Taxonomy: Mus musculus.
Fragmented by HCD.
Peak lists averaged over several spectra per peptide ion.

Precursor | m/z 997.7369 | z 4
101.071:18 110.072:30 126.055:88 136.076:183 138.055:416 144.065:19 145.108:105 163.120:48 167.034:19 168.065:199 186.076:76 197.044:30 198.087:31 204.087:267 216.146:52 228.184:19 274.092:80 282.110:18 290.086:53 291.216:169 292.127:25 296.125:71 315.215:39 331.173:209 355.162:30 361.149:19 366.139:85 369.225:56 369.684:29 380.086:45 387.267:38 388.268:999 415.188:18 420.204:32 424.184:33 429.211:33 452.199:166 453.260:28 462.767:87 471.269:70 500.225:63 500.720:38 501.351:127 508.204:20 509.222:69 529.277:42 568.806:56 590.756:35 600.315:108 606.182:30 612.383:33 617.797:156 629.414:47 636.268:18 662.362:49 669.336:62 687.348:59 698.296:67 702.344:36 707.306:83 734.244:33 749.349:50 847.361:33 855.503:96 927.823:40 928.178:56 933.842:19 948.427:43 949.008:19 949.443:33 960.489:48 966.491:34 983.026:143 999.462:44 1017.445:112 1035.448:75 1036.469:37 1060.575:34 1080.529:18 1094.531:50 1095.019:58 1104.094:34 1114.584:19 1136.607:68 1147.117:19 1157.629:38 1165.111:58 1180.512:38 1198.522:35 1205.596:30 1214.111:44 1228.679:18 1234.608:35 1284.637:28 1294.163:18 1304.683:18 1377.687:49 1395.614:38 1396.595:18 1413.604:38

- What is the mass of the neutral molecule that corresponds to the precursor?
  With 1.00728 as the proton mass, (m/z − 1.00728) × 4 = 3986.918 Da.

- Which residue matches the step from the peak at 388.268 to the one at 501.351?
  The interval measures 113.083 and matches leucine or isoleucine (L/I), residue mass 113.084.

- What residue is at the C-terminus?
  Lysine, symbol K.

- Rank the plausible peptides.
  (+144.10)-ADPTASC(+57.02)TSYQSLASSGSK(+144.10)PLTSPAPDS(+79.97)PEQIPK(+144.10)
Match probability: 0.99

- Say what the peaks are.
  101.071 (Q immonium) | 136.076 (Y immonium) | 145.108 (intact tag) | 216.146 (b1) | 291.216 (y1) | 292.127 (internal YQ) | 315.215 (y4^2) | 331.173 (b2) | 355.162 (internal PEQ) | 380.086 (internal PDS(+79.97)) | 388.268 (y2) | 462.767 (y7-H3PO4^2) | 501.351 (y3) | 529.277 (b4) | 568.806 (y9-H3PO4^2) | 600.315 (b5) | 606.182 (internal PDS(+79.97)PE) | 612.383 (y4-NH3) | 617.797 (y9^2) | 629.414 (y4) | 669.336 (b6-H2O) | 687.348 (b6) | 734.244 (internal PDS(+79.97)PEQ) | 847.361 (b7) | 855.503 (y6) | 948.427 (b8) | 949.443 (b8 iso1) | 1017.445 (b9-H2O) | 1035.448 (b9) | 1094.531 (b19^2) | 1095.019 (b19^2 iso1) | 1136.607 (y9-H3PO4) | 1147.117 (y20-H3PO4^2) | 1180.512 (b10-H2O) | 1198.522 (b10) | 1234.608 (y9) | 1284.637 (b23-H2O^2) | 1304.683 (y11-H3PO4) | 1377.687 (b25^2) | 1395.614 (b12-H2O) | 1396.595 (b12-NH3) | 1413.604 (b12)

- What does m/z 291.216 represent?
  The signal at m/z 291.216 corresponds to y1, namely the last residue (K), charge 1+.